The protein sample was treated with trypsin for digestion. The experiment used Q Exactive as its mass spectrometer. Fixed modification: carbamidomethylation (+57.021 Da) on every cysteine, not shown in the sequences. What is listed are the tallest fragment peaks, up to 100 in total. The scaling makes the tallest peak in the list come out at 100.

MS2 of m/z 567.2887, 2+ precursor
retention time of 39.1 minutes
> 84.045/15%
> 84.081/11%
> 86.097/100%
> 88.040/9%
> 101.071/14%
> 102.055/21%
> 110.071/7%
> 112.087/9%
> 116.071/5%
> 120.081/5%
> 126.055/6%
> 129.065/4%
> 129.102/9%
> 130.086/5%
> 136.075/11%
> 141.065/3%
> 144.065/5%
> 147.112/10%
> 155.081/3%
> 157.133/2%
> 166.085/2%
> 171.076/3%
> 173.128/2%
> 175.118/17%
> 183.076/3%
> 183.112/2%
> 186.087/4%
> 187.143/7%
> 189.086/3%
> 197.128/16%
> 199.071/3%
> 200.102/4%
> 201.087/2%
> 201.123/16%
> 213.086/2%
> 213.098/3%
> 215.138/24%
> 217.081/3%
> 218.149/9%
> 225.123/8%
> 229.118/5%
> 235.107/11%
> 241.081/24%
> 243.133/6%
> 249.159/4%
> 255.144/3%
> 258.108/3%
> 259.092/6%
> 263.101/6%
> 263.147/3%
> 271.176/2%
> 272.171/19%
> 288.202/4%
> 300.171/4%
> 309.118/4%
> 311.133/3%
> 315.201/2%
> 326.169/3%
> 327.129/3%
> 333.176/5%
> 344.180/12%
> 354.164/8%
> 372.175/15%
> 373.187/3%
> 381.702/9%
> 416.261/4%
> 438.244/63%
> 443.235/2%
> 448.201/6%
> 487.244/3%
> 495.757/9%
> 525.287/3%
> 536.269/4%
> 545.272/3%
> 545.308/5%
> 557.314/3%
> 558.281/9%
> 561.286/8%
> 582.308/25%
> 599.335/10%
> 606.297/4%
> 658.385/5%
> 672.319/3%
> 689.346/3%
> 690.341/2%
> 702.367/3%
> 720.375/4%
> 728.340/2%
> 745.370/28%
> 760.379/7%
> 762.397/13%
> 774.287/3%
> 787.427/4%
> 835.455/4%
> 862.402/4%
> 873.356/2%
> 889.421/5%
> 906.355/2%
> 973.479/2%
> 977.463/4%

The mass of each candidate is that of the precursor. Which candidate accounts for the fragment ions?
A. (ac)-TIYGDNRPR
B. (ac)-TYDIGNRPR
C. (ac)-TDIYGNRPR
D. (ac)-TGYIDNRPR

Candidate C, (ac)-TDIYGNRPR. Counting the matched b and y ions gives 5 for A, 7 for B, 12 for C and 6 for D.

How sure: 99%
Peak annotations: [(86.097, "imm. L/I"), (438.244, "y7^2+"), (745.370, "y6-NH3"), (582.308, "y5-NH3"), (241.081, "b2-H2O"), (272.171, "y2"), (175.118, "y1"), (201.123, "int(DI-CO)"), (372.175, "b3"), (762.397, "y6"), (344.180, "a3"), (136.075, "imm. Y"), (599.335, "y5"), (112.087, "imm. R-NH3"), (495.757, "y8^2+"), (381.702, "y6^2+"), (88.040, "imm. D"), (558.281, "precursor-H2O^2+"), (354.164, "b3-H2O"), (259.092, "b2"), (116.071, "a1"), (144.065, "b1"), (229.118, "int(DI)"), (300.171, "y5^2+"), (862.402, "b7"), (255.144, "y2-NH3"), (487.244, "y8-NH3^2+"), (525.287, "y4-NH3"), (373.187, "y6-NH3^2+"), (263.147, "y4-NH3^2+"), (973.479, "y8-NH3")]